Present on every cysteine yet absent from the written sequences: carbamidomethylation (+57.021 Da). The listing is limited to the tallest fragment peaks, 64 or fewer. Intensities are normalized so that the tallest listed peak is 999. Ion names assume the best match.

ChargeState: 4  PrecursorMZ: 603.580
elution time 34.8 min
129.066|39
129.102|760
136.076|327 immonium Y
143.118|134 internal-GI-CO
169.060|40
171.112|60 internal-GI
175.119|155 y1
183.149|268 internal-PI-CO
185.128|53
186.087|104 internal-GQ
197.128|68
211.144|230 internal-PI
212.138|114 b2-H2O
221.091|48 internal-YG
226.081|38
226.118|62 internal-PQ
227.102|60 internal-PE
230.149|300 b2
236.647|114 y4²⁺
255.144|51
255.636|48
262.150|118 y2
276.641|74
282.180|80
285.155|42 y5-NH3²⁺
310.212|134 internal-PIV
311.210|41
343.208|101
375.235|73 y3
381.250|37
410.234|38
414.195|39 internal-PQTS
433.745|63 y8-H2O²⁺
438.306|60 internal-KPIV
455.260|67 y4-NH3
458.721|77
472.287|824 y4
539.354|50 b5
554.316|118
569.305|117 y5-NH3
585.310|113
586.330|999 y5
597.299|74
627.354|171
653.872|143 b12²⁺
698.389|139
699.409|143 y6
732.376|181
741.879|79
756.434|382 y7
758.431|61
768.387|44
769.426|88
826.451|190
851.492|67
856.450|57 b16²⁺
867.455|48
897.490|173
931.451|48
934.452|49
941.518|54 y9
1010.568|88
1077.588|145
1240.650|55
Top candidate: TKPIVKPQTSPEYGQGINPISR isolated at M+1 (probable, 90%)
Mods: none
Calculated monoisotopic mass: 2409.3016 Da
Matched intensity: 61%
Bond coverage: 11 of 21
Organism: Homo sapiens
Stretches of unproven order: T1-K2, P3-V5, K6-E12, G14-Q15

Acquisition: Organism(s): Homo sapiens. Digested with trypsin. Method used for fragmentation: HCD.